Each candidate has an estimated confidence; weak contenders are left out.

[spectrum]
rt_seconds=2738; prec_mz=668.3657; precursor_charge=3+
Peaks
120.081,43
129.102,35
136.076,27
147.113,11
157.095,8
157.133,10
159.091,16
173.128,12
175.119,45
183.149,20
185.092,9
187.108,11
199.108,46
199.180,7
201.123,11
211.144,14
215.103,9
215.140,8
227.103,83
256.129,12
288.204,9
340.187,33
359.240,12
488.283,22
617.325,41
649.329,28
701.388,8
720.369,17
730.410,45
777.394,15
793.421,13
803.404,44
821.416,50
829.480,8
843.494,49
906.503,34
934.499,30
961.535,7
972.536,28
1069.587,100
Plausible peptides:
* RITYDATIPELLEEAIR 99%
Chemical formula: C89H147N23O29 | Measured neutral mass: 2002.075 Da | Order not fixed by the main ion series: R1-D5
Identified fragments: imm. Y at 136.08, y1 at 175.12, int IP-CO at 183.15, int PE-CO at 199.11, int IP at 211.14, int IT at 215.14, int PE at 227.10, y2 at 288.20, int IPE at 340.19, y3 at 359.24, y4 at 488.28, y5 at 617.33, b5 at 649.33, b6 at 720.37, y6 at 730.41, a7 at 793.42, b7-H2O at 803.40, b7 at 821.42, y7 at 843.49, a8 at 906.50, b8 at 934.50, y8 at 972.54, y9 at 1069.59

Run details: Digestion protease: trypsin. Which instrument and fragmentation? Q Exactive HF and HCD.